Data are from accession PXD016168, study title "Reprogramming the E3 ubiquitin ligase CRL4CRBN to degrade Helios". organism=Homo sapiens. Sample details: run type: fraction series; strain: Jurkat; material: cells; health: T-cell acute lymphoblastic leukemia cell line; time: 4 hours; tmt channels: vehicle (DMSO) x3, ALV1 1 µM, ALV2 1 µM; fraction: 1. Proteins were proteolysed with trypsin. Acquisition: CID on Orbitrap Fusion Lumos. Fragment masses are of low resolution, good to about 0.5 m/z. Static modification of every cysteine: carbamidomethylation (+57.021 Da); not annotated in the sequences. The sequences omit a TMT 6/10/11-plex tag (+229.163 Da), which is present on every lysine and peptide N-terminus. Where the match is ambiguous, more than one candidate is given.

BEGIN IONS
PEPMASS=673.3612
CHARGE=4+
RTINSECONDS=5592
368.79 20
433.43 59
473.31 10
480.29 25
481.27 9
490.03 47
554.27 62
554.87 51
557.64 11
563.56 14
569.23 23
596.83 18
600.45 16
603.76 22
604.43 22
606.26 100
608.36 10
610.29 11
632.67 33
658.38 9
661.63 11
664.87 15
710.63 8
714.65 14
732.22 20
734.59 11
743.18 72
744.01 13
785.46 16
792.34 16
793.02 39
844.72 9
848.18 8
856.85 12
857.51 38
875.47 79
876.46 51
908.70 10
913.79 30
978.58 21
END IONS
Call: IHQQELEVGISSHQPSFAALNR (0.99)
Calculated mass: 2689.4139 Da; Error: +0.7 ppm; Matched intensity: 63%; Cleavages seen: 11 of 21; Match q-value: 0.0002; Taxon: Homo sapiens; Observed mass: 2689.416 Da; Residues whose order the peaks leave open: I1-H2, I10-H13, P15-A18, A19-R22
Identified fragments:
606.26 b14+++
875.47 y8
743.18 y14++
554.27 b7++
433.43 b5++
876.46 y8 isotope
490.03 b6++
913.79 y17++
480.29 b2
978.58 b6
368.79 b4++
792.34 y15++
563.56 b13+++
714.65 y13++
856.85 y16++
908.70 b14++
608.36 b3
473.31 y4
481.27 b2 isotope
844.72 b13++